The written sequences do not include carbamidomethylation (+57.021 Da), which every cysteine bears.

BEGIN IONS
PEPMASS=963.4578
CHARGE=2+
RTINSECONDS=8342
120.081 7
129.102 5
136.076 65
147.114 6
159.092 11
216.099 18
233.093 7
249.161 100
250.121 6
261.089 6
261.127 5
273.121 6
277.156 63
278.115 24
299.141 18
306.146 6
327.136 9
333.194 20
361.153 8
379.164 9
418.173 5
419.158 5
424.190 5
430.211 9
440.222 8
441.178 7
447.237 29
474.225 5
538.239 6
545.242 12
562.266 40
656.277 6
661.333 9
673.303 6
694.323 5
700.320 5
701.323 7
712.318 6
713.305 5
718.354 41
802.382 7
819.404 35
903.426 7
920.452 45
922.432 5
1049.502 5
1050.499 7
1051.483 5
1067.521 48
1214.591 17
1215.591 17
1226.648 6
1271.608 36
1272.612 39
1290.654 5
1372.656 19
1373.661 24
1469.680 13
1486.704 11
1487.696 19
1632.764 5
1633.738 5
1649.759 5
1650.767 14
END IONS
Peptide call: IYYNTGFFTTGVDNWK
Chance of being right: 99%
Modifications: none; Error: +0.8 ppm; Backbone bonds with an ion: 14 of 15; Measured neutral mass: 1924.901 Da; Order not fixed by the main ion series: I1-Y2
Peaks accounted for: y1 (147.114), y2 (333.194), y3 (447.237), y4 (562.266), y5 (661.333), y6 (718.354), y7 (819.404), y8 (920.452), y9 (1067.521), y10 (1214.591), y11 (1271.608), y12 (1372.656), y13 (1486.704), y14 (1649.759), b2 (277.156), b3 (440.222), y1-H2O (129.102), y3-NH3 (430.211), y4-NH3 (545.242), y6-NH3 (701.323), y7-NH3 (802.382), y8-NH3 (903.426), y9-H2O (1049.502), y9-NH3 (1050.499), y13-NH3 (1469.680), b6-H2O (694.323), a2 (249.161), NT internal (216.099), YN-CO internal (250.121), NTG internal (273.121), YN internal (278.115), YY-CO internal (299.141), TGF internal (306.146), YY internal (327.136), YNT-H2O internal (361.153), YNT internal (379.164), YYN internal (441.178), immonium F (120.081), immonium Y (136.076), immonium W (159.092), y10 M+1 (1215.591), y11 M+1 (1272.612), y12 M+1 (1373.661), y13 M+1 (1487.696)

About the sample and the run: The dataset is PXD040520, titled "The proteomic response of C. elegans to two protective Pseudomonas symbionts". The biological source of the sample is Caenorhabditis elegans. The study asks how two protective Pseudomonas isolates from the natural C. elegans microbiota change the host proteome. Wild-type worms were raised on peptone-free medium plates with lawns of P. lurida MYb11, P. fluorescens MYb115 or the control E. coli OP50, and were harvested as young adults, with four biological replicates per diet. Recorded for this sample: material: whole body; genotype: wild type; treatment: Pseudomonas lurida MYb11; time: 12 h post L4 (young adult); medium: peptone-free medium plates. Proteins were subjected to digestion with trypsin. How were the spectra acquired? On Orbitrap Fusion Lumos, using HCD.